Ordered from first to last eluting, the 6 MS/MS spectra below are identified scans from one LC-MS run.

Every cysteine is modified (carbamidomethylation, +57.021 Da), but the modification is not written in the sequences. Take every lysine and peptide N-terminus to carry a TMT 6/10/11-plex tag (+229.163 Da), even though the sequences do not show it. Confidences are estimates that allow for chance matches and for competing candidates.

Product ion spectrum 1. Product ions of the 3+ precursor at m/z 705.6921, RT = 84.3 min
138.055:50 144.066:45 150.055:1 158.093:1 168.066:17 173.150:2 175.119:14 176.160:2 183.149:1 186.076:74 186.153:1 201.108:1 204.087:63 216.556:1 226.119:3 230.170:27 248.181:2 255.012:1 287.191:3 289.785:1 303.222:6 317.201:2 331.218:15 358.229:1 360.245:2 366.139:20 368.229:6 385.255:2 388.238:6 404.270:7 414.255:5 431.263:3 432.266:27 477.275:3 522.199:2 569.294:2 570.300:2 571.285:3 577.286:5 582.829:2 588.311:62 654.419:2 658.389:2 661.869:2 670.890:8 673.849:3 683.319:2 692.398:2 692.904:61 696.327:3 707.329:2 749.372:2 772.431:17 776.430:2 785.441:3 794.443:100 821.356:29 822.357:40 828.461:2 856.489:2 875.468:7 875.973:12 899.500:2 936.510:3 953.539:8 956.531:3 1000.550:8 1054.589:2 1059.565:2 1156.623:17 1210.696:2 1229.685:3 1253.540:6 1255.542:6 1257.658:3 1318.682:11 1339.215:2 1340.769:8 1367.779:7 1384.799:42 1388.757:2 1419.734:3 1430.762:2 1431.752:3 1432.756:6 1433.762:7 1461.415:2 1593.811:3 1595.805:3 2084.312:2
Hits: {"FLSYN[+730.2644]VTRR": "90%"}
Error: +3.5 ppm
Taxon: Homo sapiens
Order not fixed by the main ion series: F1-V6
Fragment matches: ox HexNAc fragment 138.055; ox HexNAc fragment 144.066; y1-NH3 158.093; ox HexNAc-2H2O 168.066; y1 175.119; ox HexNAc-H2O 186.076; ox HexNAc 204.087; whole tag 230.170; y2 331.218; ox HexHexNAc 366.139; y3-H2O 414.255; y3 432.266; Y0++ 692.904; Y1++ 794.443; b6-NH3 936.510; b6 953.539; b7 1054.589; b8 1210.696; Y0 1384.799

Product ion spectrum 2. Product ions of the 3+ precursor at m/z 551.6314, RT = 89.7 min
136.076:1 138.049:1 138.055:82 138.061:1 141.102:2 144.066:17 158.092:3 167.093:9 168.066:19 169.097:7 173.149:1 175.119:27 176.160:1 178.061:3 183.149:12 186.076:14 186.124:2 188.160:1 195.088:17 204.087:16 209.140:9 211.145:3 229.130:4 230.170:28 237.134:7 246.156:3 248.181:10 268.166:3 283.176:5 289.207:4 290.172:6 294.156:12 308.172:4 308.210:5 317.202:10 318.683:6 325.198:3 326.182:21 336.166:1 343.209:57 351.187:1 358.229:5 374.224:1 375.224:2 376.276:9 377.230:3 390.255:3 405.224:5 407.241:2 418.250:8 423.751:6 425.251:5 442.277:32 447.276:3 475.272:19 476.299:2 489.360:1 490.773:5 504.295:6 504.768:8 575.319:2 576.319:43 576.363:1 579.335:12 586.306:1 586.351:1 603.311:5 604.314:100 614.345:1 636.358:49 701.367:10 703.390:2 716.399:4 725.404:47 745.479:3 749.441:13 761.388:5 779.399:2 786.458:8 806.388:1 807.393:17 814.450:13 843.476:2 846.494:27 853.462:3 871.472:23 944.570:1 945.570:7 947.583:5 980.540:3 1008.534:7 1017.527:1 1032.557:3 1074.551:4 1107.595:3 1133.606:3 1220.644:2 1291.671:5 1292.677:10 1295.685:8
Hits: {"STGEPLGHVPAR and O-linked sugar of composition HexNAc1 (+203.079 Da), position not fixed by the fragments": "90%"}
Fragment matches: ox HexNAc fragment 138.055; int PA-CO 141.102; ox HexNAc fragment 144.066; y1-NH3 158.092; int GH-CO 167.093; ox HexNAc-2H2O 168.066; int PA 169.097; y1 175.119; int PL-CO 183.149; ox HexNAc-H2O 186.076; int GH 195.088; ox HexNAc 204.087; int HV-CO 209.140; int PL 211.145; y2-NH3 229.130; whole tag 230.170; int HV 237.134; y2 246.156; int PLG 268.166; a1 289.207; y5++ 290.172; int GHV 294.156; int LGH 308.172; b1 317.202; y6++ 318.683; y3-H2O 325.198; y3-NH3 326.182; y3 343.209; y7++ 375.224; a2 390.255; int PLGH 405.224; int LGHV 407.241; b2 418.250; y8++ 423.751; y4-NH3 425.251; y4 442.277; a3 447.276; b3 475.272; int PLGHV 504.295; b8++ 504.768; a4 576.319; y5 579.335; b4-H2O 586.306; b4 604.314; y6 636.358; b5 701.367; Y0++ 725.404; y7 749.441; a6 786.458; b6 814.450; a7 843.476; y8 846.494; b7-H2O 853.462; b7 871.472; a8 980.540; b8 1008.534; y10 1032.557; b9 1107.595; y11 1133.606

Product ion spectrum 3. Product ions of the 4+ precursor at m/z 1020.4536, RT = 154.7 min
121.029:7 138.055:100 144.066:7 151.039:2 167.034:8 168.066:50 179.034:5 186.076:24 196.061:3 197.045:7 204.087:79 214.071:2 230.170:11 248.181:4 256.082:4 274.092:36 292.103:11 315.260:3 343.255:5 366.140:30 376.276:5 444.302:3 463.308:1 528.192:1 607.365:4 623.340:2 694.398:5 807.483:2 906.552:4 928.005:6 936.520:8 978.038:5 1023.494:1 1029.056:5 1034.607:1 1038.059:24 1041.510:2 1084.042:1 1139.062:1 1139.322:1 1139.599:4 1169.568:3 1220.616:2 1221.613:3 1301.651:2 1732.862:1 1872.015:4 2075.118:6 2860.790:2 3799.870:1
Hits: {"ITYSIVQTN[+2204.7724]CSK isolated at M+2": "90%"}
Taxon: Homo sapiens
Order not fixed by the main ion series: T8-N9
Fragment matches: ox HexNAc fragment 138.055; ox HexNAc fragment 144.066; ox HexNAc-2H2O 168.066; ox HexNAc-H2O 186.076; ox HexNAc 204.087; whole tag 230.170; ox NeuAc-H2O 274.092; ox NeuAc 292.103; a1 315.260; b1 343.255; ox HexHexNAc 366.140; y1 376.276; b2 444.302; y2 463.308; ox Hex2HexNAc 528.192; b3 607.365; y3 623.340; b4 694.398; b5 807.483; b6 906.552; Y0++ 936.520; b7 1034.607; Y1++ 1038.059; Y2++ 1139.599; Y3++ 1220.616; Y4++ 1301.651; Y1 2075.118

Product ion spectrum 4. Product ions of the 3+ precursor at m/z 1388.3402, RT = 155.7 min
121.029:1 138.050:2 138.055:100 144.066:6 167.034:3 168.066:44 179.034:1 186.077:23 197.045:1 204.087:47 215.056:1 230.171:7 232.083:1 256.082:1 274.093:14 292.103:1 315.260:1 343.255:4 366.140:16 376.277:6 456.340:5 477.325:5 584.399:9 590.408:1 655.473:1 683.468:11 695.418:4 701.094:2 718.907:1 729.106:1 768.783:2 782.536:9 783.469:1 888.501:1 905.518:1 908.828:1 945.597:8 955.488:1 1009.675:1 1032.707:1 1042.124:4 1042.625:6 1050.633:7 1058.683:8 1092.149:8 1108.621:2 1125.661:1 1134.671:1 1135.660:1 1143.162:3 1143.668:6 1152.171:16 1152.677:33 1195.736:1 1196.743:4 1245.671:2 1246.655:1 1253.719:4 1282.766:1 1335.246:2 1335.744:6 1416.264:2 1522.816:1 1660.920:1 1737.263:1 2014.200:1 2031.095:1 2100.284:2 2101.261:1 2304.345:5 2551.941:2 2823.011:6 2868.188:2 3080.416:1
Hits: {"LLQVVYLHSNNITK, glycosylated (about 2061 Da of glycan, composition uncertain), taking the precursor as the M+2 isotope peak": "90%"}
Fragment matches: ox HexNAc fragment 138.055; ox HexNAc fragment 144.066; ox HexNAc-2H2O 168.066; ox HexNAc-H2O 186.077; ox HexNAc 204.087; whole tag 230.171; a1 315.260; b1 343.255; ox HexHexNAc 366.140; y1 376.277; b2 456.340; y2 477.325; b3 584.399; y3 590.408; a4 655.473; b4 683.468; b5 782.536; y6-NH3 888.501; b6 945.597; Y0++ 1050.633; b7 1058.683; Y1++ 1152.171; Y1++ isotope 1152.677; b8 1195.736; Y2++ 1253.719; b9 1282.766

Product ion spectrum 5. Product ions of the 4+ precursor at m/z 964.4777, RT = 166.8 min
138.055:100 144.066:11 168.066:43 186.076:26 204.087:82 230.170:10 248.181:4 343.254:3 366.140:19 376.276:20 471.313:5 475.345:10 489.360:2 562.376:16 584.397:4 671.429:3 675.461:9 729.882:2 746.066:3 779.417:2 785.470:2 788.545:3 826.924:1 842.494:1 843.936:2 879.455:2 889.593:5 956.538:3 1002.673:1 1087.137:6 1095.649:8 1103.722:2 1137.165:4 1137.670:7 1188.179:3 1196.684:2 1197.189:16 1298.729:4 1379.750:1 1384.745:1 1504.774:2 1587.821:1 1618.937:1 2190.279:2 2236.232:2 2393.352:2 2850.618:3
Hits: {"LQLSNGN[+1663.6082]MTLTLLSVK isolated at M+1": "90%"}
Taxon: Homo sapiens
Order not fixed by the main ion series: none
Fragment matches: ox HexNAc fragment 138.055; ox HexNAc fragment 144.066; ox HexNAc-2H2O 168.066; ox HexNAc-H2O 186.076; ox HexNAc 204.087; whole tag 230.170; b1 343.254; ox HexHexNAc 366.140; y1 376.276; b2 471.313; y2 475.345; y3 562.376; b3 584.397; b4 671.429; y4 675.461; b5 785.470; y5 788.545; b6 842.494; y6 889.593; b7 956.538; y7 1002.673; Y0++ 1095.649; y8 1103.722; Y1++ 1197.189; Y2++ 1298.729; Y3++ 1379.750; b11-H2O 1384.745; Y0 2190.279

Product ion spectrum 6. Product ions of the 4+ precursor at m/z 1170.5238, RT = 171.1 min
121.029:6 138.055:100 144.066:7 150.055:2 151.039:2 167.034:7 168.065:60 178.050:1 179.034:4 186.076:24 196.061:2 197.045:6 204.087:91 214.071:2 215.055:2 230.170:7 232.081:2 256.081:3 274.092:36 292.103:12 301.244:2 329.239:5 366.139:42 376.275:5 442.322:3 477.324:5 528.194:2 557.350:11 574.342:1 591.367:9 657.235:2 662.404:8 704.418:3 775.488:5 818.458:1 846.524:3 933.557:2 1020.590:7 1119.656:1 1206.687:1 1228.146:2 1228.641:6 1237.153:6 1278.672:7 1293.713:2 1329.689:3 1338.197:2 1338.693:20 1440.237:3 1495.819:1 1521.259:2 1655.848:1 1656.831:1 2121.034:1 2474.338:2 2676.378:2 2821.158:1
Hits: {"VIDFN[+2204.7724]CTTSSVSSALANTK isolated at M+1": "90%"}
Taxon: Homo sapiens
Order not fixed by the main ion series: none
Fragment matches: ox HexNAc fragment 138.055; ox HexNAc fragment 144.066; ox HexNAc-2H2O 168.065; ox HexNAc-H2O 186.076; ox HexNAc 204.087; whole tag 230.170; ox NeuAc-H2O 274.092; ox NeuAc 292.103; a1 301.244; b1 329.239; ox HexHexNAc 366.139; y1 376.275; b2 442.322; y2 477.324; ox Hex2HexNAc 528.194; b3 557.350; y3-NH3 574.342; y3 591.367; ox HexHexNAcNeuAc 657.235; y4 662.404; b4 704.418; y5 775.488; b5 818.458; y6 846.524; y7 933.557; y8 1020.590; y9 1119.656; y10 1206.687; Y0++ 1237.153; y11 1293.713; Y1++ 1338.693; Y2++ 1440.237; y13 1495.819; Y3++ 1521.259; y14 1655.848; Y1 2676.378

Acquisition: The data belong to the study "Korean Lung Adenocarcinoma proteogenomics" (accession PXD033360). Organism: Homo sapiens. The sample: material: lung tissue; clinical group: never-smoker lung adenocarcinoma without EGFR or ALK alteration; extract: tryptic peptides, high-pH reversed-phase fraction, global proteome; fraction: 23. Proteins were cut into peptides with trypsin. Which instrument and fragmentation? Q Exactive and HCD.